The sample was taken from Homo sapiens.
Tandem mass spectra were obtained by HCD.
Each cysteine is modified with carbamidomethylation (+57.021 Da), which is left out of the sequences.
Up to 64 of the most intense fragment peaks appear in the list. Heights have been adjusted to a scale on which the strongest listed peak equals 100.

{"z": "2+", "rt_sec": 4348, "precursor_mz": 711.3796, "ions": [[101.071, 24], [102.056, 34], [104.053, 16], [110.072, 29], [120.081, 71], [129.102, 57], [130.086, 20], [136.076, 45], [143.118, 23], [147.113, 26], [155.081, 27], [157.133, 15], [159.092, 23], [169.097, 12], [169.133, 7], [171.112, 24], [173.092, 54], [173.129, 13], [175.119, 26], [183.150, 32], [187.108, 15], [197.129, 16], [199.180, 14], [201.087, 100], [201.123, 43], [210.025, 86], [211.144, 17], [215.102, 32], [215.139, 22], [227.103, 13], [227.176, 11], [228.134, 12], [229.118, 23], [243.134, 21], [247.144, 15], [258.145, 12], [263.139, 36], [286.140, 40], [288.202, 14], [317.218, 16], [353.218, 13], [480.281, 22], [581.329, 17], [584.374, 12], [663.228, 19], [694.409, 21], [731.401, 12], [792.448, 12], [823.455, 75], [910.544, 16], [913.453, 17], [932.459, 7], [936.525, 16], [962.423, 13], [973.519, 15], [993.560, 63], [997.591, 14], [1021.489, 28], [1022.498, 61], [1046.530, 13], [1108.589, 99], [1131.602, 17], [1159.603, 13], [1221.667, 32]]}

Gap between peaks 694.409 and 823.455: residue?
The residue matching the gap of 129.046 is glutamate (E), residue mass 129.043.

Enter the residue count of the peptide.
13 residues long.

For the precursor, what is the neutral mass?
Mass (neutral) 1420.745 Da, computed as (m/z − 1.00728) × 2.

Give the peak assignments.
147.11 y1 +K, 317.22 y3 +GI, 480.28 y4 +Y, 581.33 y5 +T, 694.41 y6 +L, 823.46 y7 +E, 993.56 y9 +GI, 1108.59 y10 +D, 1221.67 y11 +I, 201.09 b2 +AE, 129.10 y1-H2O, 130.09 y1-NH3, 173.09 a2, 286.14 int IDG, 102.06 imm(E), 136.08 imm(Y)

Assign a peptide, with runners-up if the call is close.
AEIDGIELTYGIK
Probability correct: 99%